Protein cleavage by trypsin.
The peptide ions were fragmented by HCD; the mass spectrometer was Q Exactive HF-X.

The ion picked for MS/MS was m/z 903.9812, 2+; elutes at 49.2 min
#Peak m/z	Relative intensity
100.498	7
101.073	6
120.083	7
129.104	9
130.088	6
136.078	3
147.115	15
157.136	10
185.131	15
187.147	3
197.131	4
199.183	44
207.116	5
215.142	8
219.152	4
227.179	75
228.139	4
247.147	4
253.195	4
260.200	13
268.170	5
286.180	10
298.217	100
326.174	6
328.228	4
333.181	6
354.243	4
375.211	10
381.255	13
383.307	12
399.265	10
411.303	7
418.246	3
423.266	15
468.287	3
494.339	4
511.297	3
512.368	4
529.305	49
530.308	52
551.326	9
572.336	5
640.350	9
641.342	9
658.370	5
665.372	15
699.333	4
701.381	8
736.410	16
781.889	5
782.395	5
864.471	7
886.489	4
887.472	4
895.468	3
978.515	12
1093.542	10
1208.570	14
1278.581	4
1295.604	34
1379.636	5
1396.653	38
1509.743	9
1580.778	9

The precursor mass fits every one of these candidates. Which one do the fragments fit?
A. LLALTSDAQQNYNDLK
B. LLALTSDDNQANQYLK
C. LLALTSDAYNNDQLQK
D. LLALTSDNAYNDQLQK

B fits best. Matched b and y ions per candidate: 11 for A, 17 for B, 10 for C and 10 for D.

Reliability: firm
Peak identities:
| m/z | ion |
|---|---|
| 147.115 | y1 |
| 260.200 | y2 |
| 423.266 | y3 |
| 551.326 | y4 |
| 665.372 | y5 |
| 736.410 | y6 |
| 864.471 | y7 |
| 978.515 | y8 |
| 1093.542 | y9 |
| 1208.570 | y10 |
| 1295.604 | y11 |
| 1396.653 | y12 |
| 1509.743 | y13 |
| 1580.778 | y14 |
| 227.179 | b2 |
| 298.217 | b3 |
| 411.303 | b4 |
| 129.104 | y1-H2O |
| 130.088 | y1-NH3 |
| 1278.581 | y11-NH3 |
| 1379.636 | y12-NH3 |
| 781.889 | y14-H2O^2 |
| 494.339 | b5-H2O |
| 199.183 | a2 |
| 383.307 | a4 |
| 895.468 | precursor-NH3^2 |
| 157.136 | int(LA-CO) |
| 185.131 | int(LA) |
| 187.147 | int(LT-CO) |
| 197.131 | int(LT-H2O) |
| 215.142 | int(LT) |
| 268.170 | int(ALT-H2O) |
| 286.180 | int(ALT) |
| 399.265 | int(LALT) |
| 101.073 | Imm-Q |
| 136.078 | Imm-Y |
| 782.395 | y14-H2O^2 iso1 |